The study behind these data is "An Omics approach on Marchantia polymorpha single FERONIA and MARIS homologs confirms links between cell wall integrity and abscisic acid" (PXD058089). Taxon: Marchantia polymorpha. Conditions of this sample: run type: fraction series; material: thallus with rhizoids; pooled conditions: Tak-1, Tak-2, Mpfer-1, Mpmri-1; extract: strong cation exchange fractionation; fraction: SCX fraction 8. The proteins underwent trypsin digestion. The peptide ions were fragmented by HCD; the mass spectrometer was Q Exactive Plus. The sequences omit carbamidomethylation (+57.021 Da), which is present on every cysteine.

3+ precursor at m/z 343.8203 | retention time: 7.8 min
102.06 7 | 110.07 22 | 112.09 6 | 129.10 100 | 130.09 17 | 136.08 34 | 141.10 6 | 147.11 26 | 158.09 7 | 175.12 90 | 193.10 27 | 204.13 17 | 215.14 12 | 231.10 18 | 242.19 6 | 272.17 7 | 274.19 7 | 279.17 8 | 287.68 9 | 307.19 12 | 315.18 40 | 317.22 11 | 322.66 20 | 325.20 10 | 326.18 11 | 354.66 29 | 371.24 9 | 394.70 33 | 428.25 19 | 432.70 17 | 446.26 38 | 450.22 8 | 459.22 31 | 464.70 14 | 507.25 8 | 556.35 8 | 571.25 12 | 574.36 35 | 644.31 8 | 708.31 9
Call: TGYHNM(+15.99)YK (0.99)
Molecular formula: C45H64N12O14S; Mass error: +0.5 ppm; Matched intensity: 39%; Precursor neutral mass: 1028.439 Da
Fragment matches: 110.07 is immonium H, 129.10 is y1-18, 130.09 is y1-17, 136.08 is immonium Y, 147.11 is y1, 322.66 is y5-64(2+), 354.66 is y5(2+), 432.70 is y7-64(2+), 464.70 is y7(2+), 507.25 is y4-64, 571.25 is y4, 644.31 is y5-64, 708.31 is y5